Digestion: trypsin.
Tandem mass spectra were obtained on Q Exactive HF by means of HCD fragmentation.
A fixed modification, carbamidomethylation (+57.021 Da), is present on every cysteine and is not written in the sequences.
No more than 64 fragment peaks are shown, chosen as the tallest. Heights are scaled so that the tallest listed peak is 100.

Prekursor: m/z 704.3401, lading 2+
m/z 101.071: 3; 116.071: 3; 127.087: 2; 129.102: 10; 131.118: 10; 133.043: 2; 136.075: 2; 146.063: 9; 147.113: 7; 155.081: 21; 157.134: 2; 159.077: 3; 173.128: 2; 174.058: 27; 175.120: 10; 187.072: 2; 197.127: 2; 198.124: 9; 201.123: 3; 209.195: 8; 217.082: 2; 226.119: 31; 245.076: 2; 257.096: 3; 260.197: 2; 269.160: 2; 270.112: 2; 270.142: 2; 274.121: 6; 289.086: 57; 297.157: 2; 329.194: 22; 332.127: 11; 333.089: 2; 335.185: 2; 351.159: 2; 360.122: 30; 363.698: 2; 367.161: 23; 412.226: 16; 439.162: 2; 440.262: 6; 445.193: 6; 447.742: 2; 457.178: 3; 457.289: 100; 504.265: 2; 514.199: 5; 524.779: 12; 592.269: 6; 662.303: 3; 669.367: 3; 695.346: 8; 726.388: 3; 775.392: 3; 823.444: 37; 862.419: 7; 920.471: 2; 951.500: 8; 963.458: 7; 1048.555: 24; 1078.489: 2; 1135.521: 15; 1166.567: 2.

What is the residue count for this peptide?
Residues: 14.

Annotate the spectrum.
147.11 y1 +K
457.29 y4 +PGR
669.37 y6 +PD
726.39 y7 +G
363.70 y7 2+
823.44 y8 +P
412.23 y8 2+
447.74 y9 2+ +A
951.50 y10 +G
1048.56 y11 +P
524.78 y11 2+
174.06 b1 +[Acetyl]-M
289.09 b2 +D
360.12 b3 +A
457.18 b4 +P
514.20 b5 +G
129.10 y1-H2O
440.26 y4-NH3
439.16 b4-H2O
146.06 a1
332.13 a3
127.09 internal-PG-CO
155.08 internal-PG
159.08 internal-DA-CO
187.07 internal-DA
226.12 internal-APG
297.16 internal-APGA
367.16 internal-PGPD

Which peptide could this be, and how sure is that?
[Acetyl]-MDAPGAPGPDPGRK
Assignment confidence: 99%
Likely interfering peptide: LCGDTSLNNMQR (2+), giving y1 175.12, b2 274.12, y5 662.30, y6 775.39, y7 862.42, y9 1078.49, y10 1135.52